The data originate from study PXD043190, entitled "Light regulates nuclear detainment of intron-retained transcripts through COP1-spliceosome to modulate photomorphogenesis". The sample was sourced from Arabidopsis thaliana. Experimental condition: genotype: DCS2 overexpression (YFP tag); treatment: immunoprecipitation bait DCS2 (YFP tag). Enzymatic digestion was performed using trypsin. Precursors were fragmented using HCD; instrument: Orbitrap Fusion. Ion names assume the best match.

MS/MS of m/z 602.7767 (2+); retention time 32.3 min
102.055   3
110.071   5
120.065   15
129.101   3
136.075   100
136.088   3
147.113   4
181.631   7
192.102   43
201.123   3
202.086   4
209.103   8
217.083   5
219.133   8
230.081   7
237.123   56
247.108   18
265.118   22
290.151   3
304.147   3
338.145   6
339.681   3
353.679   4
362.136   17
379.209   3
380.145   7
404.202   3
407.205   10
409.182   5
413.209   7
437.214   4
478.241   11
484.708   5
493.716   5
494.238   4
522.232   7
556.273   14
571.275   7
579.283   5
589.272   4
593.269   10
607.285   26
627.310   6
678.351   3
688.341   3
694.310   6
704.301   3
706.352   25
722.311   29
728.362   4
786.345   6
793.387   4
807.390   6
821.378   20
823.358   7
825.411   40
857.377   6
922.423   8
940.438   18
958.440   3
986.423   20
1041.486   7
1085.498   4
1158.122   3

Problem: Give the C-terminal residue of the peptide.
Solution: T = threonine.

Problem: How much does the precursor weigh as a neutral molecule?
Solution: In daltons, 1203.539, from (m/z − 1.00728) × 2.

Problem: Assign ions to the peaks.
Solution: [(120.065, "y1"), (219.133, "y2"), (556.273, "y5"), (627.310, "y6"), (728.362, "y7"), (825.411, "y8"), (413.209, "y8 2+"), (940.438, "y9"), (1041.486, "y10"), (265.118, "b2"), (380.145, "b3"), (786.345, "b7"), (857.377, "b8"), (986.423, "b9"), (493.716, "b9 2+"), (1085.498, "b10"), (102.055, "y1-H2O"), (201.123, "y2-H2O"), (404.202, "y8-H2O 2+"), (922.423, "y9-H2O"), (247.108, "b2-H2O"), (362.136, "b3-H2O"), (484.708, "b9-H2O 2+"), (237.123, "a2"), (209.103, "internal AH"), (217.083, "internal TD"), (338.145, "internal HAE"), (407.205, "internal PTAH"), (409.182, "internal AHAE"), (437.214, "internal HAEV"), (478.241, "internal PTAHA"), (607.285, "internal PTAHAE"), (110.071, "imm H"), (136.075, "imm Y")]

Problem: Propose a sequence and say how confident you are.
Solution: YTDPTAHAEVT (99%)

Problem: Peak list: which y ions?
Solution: y1, y2, y5, y6, y7, y8, y9 and y10.